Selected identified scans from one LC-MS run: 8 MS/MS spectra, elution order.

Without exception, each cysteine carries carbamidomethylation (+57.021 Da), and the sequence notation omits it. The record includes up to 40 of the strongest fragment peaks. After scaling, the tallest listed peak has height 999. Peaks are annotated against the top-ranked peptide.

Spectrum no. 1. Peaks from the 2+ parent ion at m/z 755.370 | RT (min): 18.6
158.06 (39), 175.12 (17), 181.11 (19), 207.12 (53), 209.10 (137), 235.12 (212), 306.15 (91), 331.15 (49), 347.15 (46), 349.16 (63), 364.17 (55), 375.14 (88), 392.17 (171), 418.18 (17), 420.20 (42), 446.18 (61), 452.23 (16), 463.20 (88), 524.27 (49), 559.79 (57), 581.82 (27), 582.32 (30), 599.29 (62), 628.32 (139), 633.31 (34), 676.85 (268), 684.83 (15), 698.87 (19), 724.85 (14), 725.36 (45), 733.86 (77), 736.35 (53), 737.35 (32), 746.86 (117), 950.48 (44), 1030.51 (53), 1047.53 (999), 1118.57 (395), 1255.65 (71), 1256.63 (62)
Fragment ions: 175.12 (y1 +R), 452.23 (y3 +NY), 599.29 (y4 +F), 736.35 (y5 +H), 950.48 (y7 +TI), 1047.53 (y8 +P), 524.27 (y8 2+), 1118.57 (y9 +A), 559.79 (y9 2+), 1255.65 (y10 +H), 628.32 (y10 2+), 676.85 (y11 2+ +P), 158.06 (b1 +[Carbamyl]-N), 392.17 (b3 +PH), 463.20 (b4 +A), 331.15 (b6 2+ +PT), 1030.51 (y8-NH3), 375.14 (b3-NH3), 446.18 (b4-NH3), 364.17 (a3), 746.86 (precursor-NH3 2+), 181.11 (internal HA-CO), 207.12 (internal PH-CO), 209.10 (internal HA), 235.12 (internal PH), 306.15 (internal PHA)
Putative peptide: [Carbamyl]-NPHAPTIHFNYR
How sure: 0.99

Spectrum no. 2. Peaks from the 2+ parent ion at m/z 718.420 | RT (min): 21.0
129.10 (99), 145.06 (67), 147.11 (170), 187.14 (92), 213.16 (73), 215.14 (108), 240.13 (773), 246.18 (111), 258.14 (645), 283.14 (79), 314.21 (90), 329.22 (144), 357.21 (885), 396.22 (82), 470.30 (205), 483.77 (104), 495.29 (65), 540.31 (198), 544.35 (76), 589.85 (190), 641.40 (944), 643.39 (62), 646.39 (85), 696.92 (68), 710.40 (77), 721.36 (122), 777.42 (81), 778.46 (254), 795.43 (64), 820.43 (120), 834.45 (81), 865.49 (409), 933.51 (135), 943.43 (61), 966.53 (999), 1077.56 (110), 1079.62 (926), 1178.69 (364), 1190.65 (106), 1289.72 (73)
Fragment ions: 147.11 (y1 +K), 246.18 (y2 +V), 544.35 (y5 +GQI), 641.40 (y6 +P), 778.46 (y7 +H), 865.49 (y8 +S), 966.53 (y9 +T), 483.77 (y9 2+), 1079.62 (y10 +I), 540.31 (y10 2+), 1178.69 (y11 +V), 589.85 (y11 2+), 646.39 (y12 2+ +I), 145.06 (b1 +[Carbamyl]-T), 258.14 (b2 +I), 357.21 (b3 +V), 470.30 (b4 +I), 795.43 (b7 +TSH), 1077.56 (b10 +PGQ), 1190.65 (b11 +I), 1289.72 (b12 +V), 129.10 (y1-H2O), 240.13 (b2-H2O), 777.42 (b7-H2O), 329.22 (a3), 187.14 (internal IT-CO), 213.16 (internal IV), 215.14 (internal IT), 283.14 (internal PGQ), 314.21 (internal VIT), 396.22 (internal PGQI), 495.29 (internal PGQIV)
Putative peptide: [Carbamyl]-TIVITSHPGQIVK
How sure: 0.99

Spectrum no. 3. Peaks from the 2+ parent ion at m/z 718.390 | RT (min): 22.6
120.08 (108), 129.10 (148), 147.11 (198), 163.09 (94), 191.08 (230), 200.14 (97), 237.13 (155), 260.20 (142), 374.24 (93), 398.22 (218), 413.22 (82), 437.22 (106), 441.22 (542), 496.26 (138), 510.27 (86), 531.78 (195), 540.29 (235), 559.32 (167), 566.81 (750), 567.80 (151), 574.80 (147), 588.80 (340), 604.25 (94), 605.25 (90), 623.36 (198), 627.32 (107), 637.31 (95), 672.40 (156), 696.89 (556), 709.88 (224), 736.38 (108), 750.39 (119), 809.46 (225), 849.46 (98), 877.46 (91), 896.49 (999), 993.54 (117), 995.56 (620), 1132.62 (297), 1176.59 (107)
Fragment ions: 147.11 (y1 +K), 260.20 (y2 +I), 374.24 (y3 +N), 559.32 (y5 +NA), 672.40 (y6 +L), 809.46 (y7 +H), 896.49 (y8 +S), 995.56 (y9 +V), 1132.62 (y10 +H), 566.81 (y10 2+), 623.36 (y11 2+ +I), 191.08 (b1 +[Carbamyl]-F), 441.22 (b3 +IH), 540.29 (b4 +V), 627.32 (b5 +S), 877.46 (b7 +HL), 496.26 (b8 2+ +N), 531.78 (b9 2+ +A), 1176.59 (b10 +N), 588.80 (b10 2+), 129.10 (y1-H2O), 163.09 (a1), 413.22 (a3), 709.88 (precursor-NH3 2+), 237.13 (internal HV), 120.08 (immonium F)
Putative peptide: [Carbamyl]-FIHVSHLNANIK
How sure: 0.90

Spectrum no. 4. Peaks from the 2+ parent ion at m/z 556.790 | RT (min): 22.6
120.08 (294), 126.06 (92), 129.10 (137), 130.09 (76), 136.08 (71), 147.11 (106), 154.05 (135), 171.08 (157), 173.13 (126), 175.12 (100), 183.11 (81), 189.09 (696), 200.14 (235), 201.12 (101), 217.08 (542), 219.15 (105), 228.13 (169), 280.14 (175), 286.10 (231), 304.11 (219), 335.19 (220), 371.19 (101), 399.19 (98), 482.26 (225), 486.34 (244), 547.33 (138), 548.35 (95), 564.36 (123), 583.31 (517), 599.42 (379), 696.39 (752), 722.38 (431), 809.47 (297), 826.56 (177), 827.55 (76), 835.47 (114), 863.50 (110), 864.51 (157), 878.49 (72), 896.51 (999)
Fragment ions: 147.11 (y1 +K), 335.19 (y3 +ST), 482.26 (y4 +F), 583.31 (y5 +T), 696.39 (y6 +L), 809.47 (y7 +L), 896.51 (y8 +S), 217.08 (b2 +SQ[Deamidated]), 304.11 (b3 +S), 129.10 (y1-H2O), 130.09 (y1-NH3), 878.49 (y8-H2O), 286.10 (b3-H2O), 399.19 (b4-H2O), 189.09 (a2), 173.13 (internal SL-CO), 183.11 (internal SL-H2O), 201.12 (internal SL), 120.08 (immonium F)
Putative peptide: SQ[Deamidated]SLLTFSTK
How sure: 0.90

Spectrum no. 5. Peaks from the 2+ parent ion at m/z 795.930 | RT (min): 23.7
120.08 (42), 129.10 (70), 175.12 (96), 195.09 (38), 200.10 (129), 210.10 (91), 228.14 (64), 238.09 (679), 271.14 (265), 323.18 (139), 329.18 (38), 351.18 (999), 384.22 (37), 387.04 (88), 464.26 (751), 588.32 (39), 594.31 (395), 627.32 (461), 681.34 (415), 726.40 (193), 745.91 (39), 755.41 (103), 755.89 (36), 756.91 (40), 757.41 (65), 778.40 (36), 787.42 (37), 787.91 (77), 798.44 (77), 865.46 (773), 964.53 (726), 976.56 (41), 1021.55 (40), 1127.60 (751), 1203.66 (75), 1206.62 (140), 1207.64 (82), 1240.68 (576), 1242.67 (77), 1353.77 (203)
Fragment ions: 175.12 (y1 +R), 594.31 (y5), 681.34 (y6 +S), 865.46 (y8 +AL), 964.53 (y9 +V), 1127.60 (y10 +Y), 1240.68 (y11 +L), 1353.77 (y12 +L), 745.91 (y13 2+ +H), 238.09 (b2 +[Carbamyl]-GH), 351.18 (b3 +L), 464.26 (b4 +L), 627.32 (b5 +Y), 726.40 (b6 +V), 210.10 (a2), 323.18 (a3), 787.42 (precursor-NH3 2+)
Putative peptide: [Carbamyl]-GHLLYVALSPGQHR
How sure: 0.99

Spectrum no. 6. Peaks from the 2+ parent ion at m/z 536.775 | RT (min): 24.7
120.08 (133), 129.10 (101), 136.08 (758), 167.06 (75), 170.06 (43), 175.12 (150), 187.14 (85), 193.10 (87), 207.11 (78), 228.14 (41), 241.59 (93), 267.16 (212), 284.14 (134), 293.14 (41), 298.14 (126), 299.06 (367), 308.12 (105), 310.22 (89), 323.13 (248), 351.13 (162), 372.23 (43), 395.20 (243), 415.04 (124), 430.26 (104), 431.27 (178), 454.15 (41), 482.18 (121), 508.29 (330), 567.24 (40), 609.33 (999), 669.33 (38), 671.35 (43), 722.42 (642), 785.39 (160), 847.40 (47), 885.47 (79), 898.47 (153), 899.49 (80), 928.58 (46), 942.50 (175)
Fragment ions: 175.12 (y1 +R), 395.20 (y3 +GY), 508.29 (y4 +I), 609.33 (y5 +T), 722.42 (y6 +I), 942.50 (y8 +GY), 351.13 (b3 +[Carbamyl]-SGY), 170.06 (b2-H2O), 323.13 (a3), 136.08 (immonium Y)
Putative peptide: [Carbamyl]-SGYITIGYR
How sure: 0.99

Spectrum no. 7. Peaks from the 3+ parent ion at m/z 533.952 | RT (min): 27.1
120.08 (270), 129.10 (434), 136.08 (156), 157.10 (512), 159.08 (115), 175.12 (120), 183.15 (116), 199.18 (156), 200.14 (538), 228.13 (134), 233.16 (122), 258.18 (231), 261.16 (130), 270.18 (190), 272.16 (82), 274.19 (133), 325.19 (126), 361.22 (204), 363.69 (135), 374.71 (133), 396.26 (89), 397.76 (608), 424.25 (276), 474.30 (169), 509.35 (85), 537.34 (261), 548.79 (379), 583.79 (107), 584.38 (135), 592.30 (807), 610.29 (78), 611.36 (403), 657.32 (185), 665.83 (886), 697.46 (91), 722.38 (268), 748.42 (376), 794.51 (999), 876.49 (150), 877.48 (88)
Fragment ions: 175.12 (y1 +R), 274.19 (y2 +V), 361.22 (y3 +S), 474.30 (y4 +L), 611.36 (y5 +H), 748.42 (y6 +H), 374.71 (y6 2+), 876.49 (y7 +Q), 548.79 (y9 2+ +GY), 592.30 (y10 2+ +S), 665.83 (y11 2+ +F), 722.38 (y12 2+ +L), 157.10 (b1 +[Carbamyl]-L), 270.18 (b2 +L), 583.79 (y10-NH3 2+), 657.32 (y11-NH3 2+), 129.10 (a1), 233.16 (internal LF-CO), 261.16 (internal LF), 120.08 (immonium F), 136.08 (immonium Y)
Putative peptide: [Carbamyl]-LLFSGYQHHLSVR
How sure: 0.99

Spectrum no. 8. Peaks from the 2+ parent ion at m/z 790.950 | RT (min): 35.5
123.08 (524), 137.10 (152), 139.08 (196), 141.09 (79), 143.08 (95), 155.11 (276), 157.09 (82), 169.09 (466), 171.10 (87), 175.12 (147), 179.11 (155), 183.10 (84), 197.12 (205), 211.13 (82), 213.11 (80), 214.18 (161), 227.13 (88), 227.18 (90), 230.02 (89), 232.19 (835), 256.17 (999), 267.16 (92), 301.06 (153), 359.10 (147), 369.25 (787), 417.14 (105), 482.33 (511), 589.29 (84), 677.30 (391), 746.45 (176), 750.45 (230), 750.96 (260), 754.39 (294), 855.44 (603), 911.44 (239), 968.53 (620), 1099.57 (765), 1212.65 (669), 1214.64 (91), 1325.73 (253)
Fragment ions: 175.12 (y1 +R), 754.39 (y6), 855.44 (y7 +T), 968.53 (y8 +L), 1099.57 (y9 +M), 1212.65 (y10 +L), 1325.73 (y11 +I), 143.08 (b1 +[Carbamyl]-V), 256.17 (b2 +I), 369.25 (b3 +I), 482.33 (b4 +L), 227.18 (internal II)
Putative peptide: [Carbamyl]-VIILMLTNQTVHR
How sure: 0.99

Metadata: Organism: Homo sapiens. Recorded for this sample: run type: fraction series; strain: HEK293; material: cells; fraction: 18. Enzymatic digestion was performed using trypsin. Fragmentation was done with HCD.